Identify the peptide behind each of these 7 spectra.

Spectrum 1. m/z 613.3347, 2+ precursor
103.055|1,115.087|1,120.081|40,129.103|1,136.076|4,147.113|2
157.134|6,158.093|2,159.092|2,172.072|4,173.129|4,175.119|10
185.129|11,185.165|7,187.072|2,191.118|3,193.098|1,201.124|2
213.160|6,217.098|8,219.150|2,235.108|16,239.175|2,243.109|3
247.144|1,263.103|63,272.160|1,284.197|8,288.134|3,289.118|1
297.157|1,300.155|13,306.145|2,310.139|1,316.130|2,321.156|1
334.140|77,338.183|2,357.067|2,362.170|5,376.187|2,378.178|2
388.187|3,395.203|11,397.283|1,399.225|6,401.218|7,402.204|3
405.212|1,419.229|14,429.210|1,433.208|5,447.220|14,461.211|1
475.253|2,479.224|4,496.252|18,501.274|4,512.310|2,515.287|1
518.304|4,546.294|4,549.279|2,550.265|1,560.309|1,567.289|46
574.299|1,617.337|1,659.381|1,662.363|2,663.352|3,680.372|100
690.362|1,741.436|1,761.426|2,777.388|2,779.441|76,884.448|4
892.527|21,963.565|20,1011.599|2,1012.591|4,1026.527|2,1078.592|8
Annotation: 175.119 -> y1 +R; 338.183 -> y2 +Y; 395.203 -> y3 +G; 496.252 -> y4 +T; 567.289 -> y5 +A; 680.372 -> y6 +L; 779.441 -> y7 +V; 892.527 -> y8 +L; 963.565 -> y9 +A; 1078.592 -> y10 +D; 263.103 -> b2 +FD; 334.140 -> b3 +A; 447.220 -> b4 +L; 546.294 -> b5 +V; 659.381 -> b6 +L; 158.093 -> y1-NH3; 321.156 -> y2-NH3; 378.178 -> y3-NH3; 479.224 -> y4-NH3; 549.279 -> y5-H2O; 550.265 -> y5-NH3; 662.363 -> y6-H2O; 663.352 -> y6-NH3; 761.426 -> y7-H2O; 316.130 -> b3-H2O; 429.210 -> b4-H2O; 235.108 -> a2; 306.145 -> a3; 419.229 -> a4; 157.134 -> int(AL-CO); 185.129 -> int(AL); 185.165 -> int(LV-CO); 187.072 -> int(DA); 213.160 -> int(LV); 284.197 -> int(ALV); 300.155 -> int(DAL); 397.283 -> int(ALVL); 399.225 -> int(DALV); 120.081 -> F immonium; 136.076 -> Y immonium
Sequence: FDALVLATGYR
Match confidence: 99%
Other contenders: nothing close
Precursor mass error: +3.7 ppm; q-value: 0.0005; Protein match: L-ornithine 5-monooxygenase (pvdA, A0AAW9D659); Position in protein: 360-370; Neutral mass: 1224.655 Da; Order not shown by the fragments: none

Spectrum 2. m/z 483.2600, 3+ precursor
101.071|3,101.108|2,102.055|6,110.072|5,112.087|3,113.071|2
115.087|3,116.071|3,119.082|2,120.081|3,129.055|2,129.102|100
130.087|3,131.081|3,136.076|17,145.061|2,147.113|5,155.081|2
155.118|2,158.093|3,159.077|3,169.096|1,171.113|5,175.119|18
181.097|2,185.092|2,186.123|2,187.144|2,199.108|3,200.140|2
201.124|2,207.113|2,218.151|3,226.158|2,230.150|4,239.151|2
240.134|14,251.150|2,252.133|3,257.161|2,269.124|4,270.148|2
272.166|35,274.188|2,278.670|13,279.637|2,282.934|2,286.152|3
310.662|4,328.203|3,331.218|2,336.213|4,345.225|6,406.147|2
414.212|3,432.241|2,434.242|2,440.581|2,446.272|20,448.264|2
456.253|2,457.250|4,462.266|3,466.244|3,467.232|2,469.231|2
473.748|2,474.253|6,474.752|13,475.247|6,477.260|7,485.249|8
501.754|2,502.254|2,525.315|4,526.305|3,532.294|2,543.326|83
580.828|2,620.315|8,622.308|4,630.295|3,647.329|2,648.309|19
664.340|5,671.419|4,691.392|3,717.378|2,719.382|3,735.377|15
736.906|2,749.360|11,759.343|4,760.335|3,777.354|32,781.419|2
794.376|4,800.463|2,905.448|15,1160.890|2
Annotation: 175.119 -> y1 +R; 274.188 -> y2 +V; 345.225 -> y3 +A; 446.272 -> y4 +T; 543.326 -> y5 +P; 272.166 -> y5 2+; 671.419 -> y6 +K; 336.213 -> y6 2+; 800.463 -> y7 +E; 286.152 -> b2 +ER; 414.212 -> b3 +Q; 485.249 -> b4 +A; 648.309 -> b5 +Y; 777.354 -> b6 +E; 905.448 -> b7 +K; 501.754 -> b8 2+ +P; 158.093 -> y1-NH3; 257.161 -> y2-NH3; 525.315 -> y5-H2O; 269.124 -> b2-NH3; 467.232 -> b4-H2O; 630.295 -> b5-H2O; 759.343 -> b6-H2O; 102.055 -> a1; 457.250 -> a4; 620.315 -> a5; 749.360 -> a6; 477.260 -> prec-H2O 3+; 171.113 -> int(AV); 181.097 -> int(PT-H2O); 199.108 -> int(PT); 101.071 -> Q immonium; 101.108 -> K immonium; 112.087 -> R-NH3 immonium; 136.076 -> Y immonium; 502.254 -> b8 2+ M+1
Sequence: ERQAYEKPTAVR
Match confidence: 99%
Other contenders: nothing close
Precursor mass error: +0.2 ppm; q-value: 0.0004; Protein match: Small ribosomal subunit protein bS21A (rpsU1, Q2STR0); Position in protein: 34-45; Neutral mass: 1446.758 Da; Order not shown by the fragments: E1-R2

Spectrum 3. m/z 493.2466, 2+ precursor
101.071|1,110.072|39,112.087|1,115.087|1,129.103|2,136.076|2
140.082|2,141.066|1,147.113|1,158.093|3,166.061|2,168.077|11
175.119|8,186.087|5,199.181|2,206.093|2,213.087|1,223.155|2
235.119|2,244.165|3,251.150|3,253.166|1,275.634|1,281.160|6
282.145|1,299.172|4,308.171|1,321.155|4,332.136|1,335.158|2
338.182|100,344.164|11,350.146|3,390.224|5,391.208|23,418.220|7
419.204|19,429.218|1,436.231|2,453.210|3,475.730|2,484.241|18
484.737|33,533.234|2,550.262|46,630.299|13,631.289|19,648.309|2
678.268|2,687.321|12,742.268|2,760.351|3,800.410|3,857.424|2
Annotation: 175.119 -> y1 +R; 338.182 -> y2 +Y; 453.210 -> y3 +D; 550.262 -> y4 +P; 275.634 -> y4 2+; 687.321 -> y5 +H; 344.164 -> y5 2+; 800.410 -> y6 +I; 857.424 -> y7 +G; 429.218 -> y7 2+; 186.087 -> b2 +QG; 299.172 -> b3 +I; 436.231 -> b4 +H; 648.309 -> b6 +PD; 321.155 -> y2-NH3; 533.234 -> y4-NH3; 335.158 -> y5-H2O 2+; 168.077 -> b2-H2O; 281.160 -> b3-H2O; 282.145 -> b3-NH3; 418.220 -> b4-H2O; 419.204 -> b4-NH3; 630.299 -> b6-H2O; 631.289 -> b6-NH3; 101.071 -> a1; 158.093 -> a2; 484.241 -> prec-H2O 2+; 484.737 -> prec-NH3 2+; 213.087 -> int(PD); 223.155 -> int(IH-CO); 235.119 -> int(HP); 251.150 -> int(IH); 308.171 -> int(GIH); 350.146 -> int(HPD); 110.072 -> H immonium; 112.087 -> R-NH3 immonium; 136.076 -> Y immonium
Sequence: QGIHPDYR
Match confidence: 99%
Other contenders: nothing close
Precursor mass error: +0.9 ppm; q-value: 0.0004; Protein match: Large ribosomal subunit protein bL31B (rpmE2, Q2SWG5); Position in protein: 3-10; Neutral mass: 984.479 Da; Order not shown by the fragments: none

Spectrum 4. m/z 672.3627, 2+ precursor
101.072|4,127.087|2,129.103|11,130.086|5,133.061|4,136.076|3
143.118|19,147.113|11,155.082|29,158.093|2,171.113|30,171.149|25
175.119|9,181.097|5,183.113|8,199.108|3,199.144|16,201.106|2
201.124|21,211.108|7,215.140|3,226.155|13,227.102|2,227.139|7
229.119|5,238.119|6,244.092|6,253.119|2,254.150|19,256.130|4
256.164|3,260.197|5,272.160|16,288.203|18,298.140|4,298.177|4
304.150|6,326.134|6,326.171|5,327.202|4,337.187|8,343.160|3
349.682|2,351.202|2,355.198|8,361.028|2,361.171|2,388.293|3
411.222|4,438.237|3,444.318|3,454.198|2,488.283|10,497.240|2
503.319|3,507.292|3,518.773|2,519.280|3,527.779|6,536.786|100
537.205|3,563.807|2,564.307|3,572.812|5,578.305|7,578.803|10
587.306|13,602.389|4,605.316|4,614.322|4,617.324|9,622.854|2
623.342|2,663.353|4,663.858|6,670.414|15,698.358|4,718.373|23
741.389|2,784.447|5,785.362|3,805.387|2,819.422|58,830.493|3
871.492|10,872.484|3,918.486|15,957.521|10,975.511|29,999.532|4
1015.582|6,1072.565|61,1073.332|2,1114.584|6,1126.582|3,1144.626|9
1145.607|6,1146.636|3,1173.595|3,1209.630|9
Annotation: 175.119 -> y1 +R; 288.203 -> y2 +I; 488.283 -> y4 +AE; 617.324 -> y5 +E; 718.373 -> y6 +T; 819.422 -> y7 +T; 918.486 -> y8 +V; 975.511 -> y9 +G; 1072.565 -> y10 +P; 536.786 -> y10 2+; 587.306 -> y11 2+ +T; 171.113 -> b2 +GL; 272.160 -> b3 +T; 158.093 -> y1-NH3; 527.779 -> y10-H2O 2+; 578.305 -> y11-H2O 2+; 254.150 -> b3-H2O; 351.202 -> b4-H2O; 507.292 -> b6-H2O; 143.118 -> a2; 663.353 -> prec-H2O 2+; 127.087 -> int(PG-CO); 155.082 -> int(PG); 181.097 -> int(TP-H2O); 183.113 -> int(VT-H2O); 199.108 -> int(TP); 201.124 -> int(VT); 215.140 -> int(LT); 238.119 -> int(TPG-H2O); 256.130 -> int(TPG); 355.198 -> int(TPGV); 578.803 -> y11-H2O 2+ M+1; 663.858 -> prec-H2O 2+ M+1
Sequence: GLTPGVTTEAEIR
Match confidence: 99%
Other contenders: nothing close
Precursor mass error: +1.2 ppm; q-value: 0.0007; Protein match: SmpA / OmlA family protein (C7S16_1481, A0AAW9D1G9); Position in protein: 49-61; Neutral mass: 1342.711 Da; Order not shown by the fragments: G1-L2, A10-E11

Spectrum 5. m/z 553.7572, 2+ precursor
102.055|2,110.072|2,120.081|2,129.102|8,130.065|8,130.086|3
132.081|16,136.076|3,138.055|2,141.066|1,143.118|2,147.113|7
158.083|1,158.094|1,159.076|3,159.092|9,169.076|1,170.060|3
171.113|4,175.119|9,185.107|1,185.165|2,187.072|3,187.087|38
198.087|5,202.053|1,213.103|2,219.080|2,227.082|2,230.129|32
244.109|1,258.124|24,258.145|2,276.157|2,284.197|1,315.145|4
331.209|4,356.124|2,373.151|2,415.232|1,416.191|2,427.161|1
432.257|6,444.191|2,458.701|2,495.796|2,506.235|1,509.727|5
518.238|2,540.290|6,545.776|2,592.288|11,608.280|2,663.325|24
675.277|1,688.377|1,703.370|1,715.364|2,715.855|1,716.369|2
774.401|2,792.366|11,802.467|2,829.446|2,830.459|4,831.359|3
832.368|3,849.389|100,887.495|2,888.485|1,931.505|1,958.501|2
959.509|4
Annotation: 175.119 -> y1 +R; 331.209 -> y3 +GV; 432.257 -> y4 +T; 592.288 -> y5 +C(+57.02); 663.325 -> y6 +A; 792.366 -> y7 +E; 849.389 -> y8 +G; 518.238 -> y9 2+ +W; 258.124 -> b2 +AW; 315.145 -> b3 +G; 444.191 -> b4 +E; 158.094 -> y1-NH3; 415.232 -> y4-NH3; 832.368 -> y8-NH3; 416.191 -> y8-H2O 2+; 509.727 -> y9-NH3 2+; 230.129 -> a2; 141.066 -> int(TG-H2O); 159.076 -> int(TG); 187.072 -> int(GE); 244.109 -> int(WG); 258.145 -> int(TGV); 373.151 -> int(WGE); 102.055 -> E immonium; 159.092 -> W immonium
Sequence: AWGEAC(+57.02)TGVR
Match confidence: 99%
Other contenders: nothing close
Precursor mass error: +2.1 ppm; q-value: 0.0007; Protein match: Binding-protein-dependent transport system inner membrane component family protein (C7S16_1738, A0AAW9CWA4); Position in protein: 57-66; Neutral mass: 1105.500 Da; Order not shown by the fragments: G8-V9

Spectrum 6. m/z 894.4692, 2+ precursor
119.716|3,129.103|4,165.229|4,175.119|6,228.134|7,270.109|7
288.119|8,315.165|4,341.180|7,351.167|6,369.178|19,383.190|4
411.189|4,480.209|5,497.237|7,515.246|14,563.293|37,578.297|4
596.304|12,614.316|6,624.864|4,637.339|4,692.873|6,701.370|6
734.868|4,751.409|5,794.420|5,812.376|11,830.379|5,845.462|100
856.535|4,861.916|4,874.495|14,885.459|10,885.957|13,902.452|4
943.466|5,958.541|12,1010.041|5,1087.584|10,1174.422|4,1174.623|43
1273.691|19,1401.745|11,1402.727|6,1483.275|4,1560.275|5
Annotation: 175.119 -> y1 +R; 563.293 -> y5; 845.462 -> y8 +PGK; 958.541 -> y9 +I; 1087.584 -> y10 +E; 1174.623 -> y11 +S; 1273.691 -> y12 +V; 637.339 -> y12 2+; 1401.745 -> y13 +Q; 701.370 -> y13 2+; 794.420 -> y15 2+ +SV; 288.119 -> b3 +EAS; 515.246 -> b5 +VQ; 614.316 -> b6 +V; 830.379 -> b8 +SE; 943.466 -> b9 +I; 692.873 -> y13-NH3 2+; 270.109 -> b3-H2O; 369.178 -> b4-H2O; 497.237 -> b5-H2O; 596.304 -> b6-H2O; 812.376 -> b8-H2O; 885.459 -> prec-H2O 2+; 885.957 -> prec-NH3 2+; 228.134 -> int(VQ); 315.165 -> int(SVQ)
Sequence: EASVQVSEIPGKPGAYR
Match confidence: 99%
Other contenders: nothing close
Precursor mass error: +1.4 ppm; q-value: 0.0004; Protein match: Type VI secretion system contractile sheath large subunit (C7S16_4037, A0AAW9CXS0); Position in protein: 450-466; Neutral mass: 1786.924 Da; Order not shown by the fragments: E1-A2, P10-K12, P13-Y16

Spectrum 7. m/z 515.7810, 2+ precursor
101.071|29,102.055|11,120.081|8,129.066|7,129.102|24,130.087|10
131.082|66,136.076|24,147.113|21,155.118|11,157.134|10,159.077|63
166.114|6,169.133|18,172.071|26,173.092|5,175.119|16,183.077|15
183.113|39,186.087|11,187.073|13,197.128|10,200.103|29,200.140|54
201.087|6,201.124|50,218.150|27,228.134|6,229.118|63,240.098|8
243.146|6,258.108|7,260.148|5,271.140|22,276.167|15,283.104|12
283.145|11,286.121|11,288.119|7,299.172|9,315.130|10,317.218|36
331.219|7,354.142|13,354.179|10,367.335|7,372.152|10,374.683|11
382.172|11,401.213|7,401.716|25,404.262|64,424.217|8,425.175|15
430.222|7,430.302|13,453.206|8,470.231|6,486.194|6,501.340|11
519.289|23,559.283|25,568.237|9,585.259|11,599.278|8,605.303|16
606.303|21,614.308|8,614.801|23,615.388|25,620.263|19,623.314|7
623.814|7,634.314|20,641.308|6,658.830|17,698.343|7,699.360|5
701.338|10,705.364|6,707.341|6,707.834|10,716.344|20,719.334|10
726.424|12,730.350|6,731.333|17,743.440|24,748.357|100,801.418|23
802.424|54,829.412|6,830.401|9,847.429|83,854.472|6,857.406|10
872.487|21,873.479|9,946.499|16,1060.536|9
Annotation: 147.113 -> y1 +K; 218.150 -> y2 +A; 317.218 -> y3 +V; 430.302 -> y4 +I; 501.340 -> y5 +A; 615.388 -> y6 +N; 743.440 -> y7 +Q; 872.487 -> y8 +E; 159.077 -> b2 +SA; 288.119 -> b3 +E; 129.102 -> y1-H2O; 130.087 -> y1-NH3; 200.140 -> y2-H2O; 201.124 -> y2-NH3; 854.472 -> y8-H2O; 131.082 -> a2; 299.172 -> int(NAI); 354.142 -> int(EQN-H2O); 372.152 -> int(EQN); 101.071 -> Q immonium; 102.055 -> E immonium
Sequence: SAEQNAIVAK
Match confidence: 99%
Other contenders: nothing close
Precursor mass error: +1.9 ppm; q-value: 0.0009; Protein match: FMN-dependent NADH:quinone oxidoreductase (azoR, Q2SUH7); Position in protein: 67-76; Neutral mass: 1029.547 Da; Order not shown by the fragments: S1-A2

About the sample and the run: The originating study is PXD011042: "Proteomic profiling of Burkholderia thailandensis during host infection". Species listed for the study: Homo sapiens and Burkholderia thailandensis. The proteins underwent trypsin digestion. Instrument for these spectra: Q Exactive.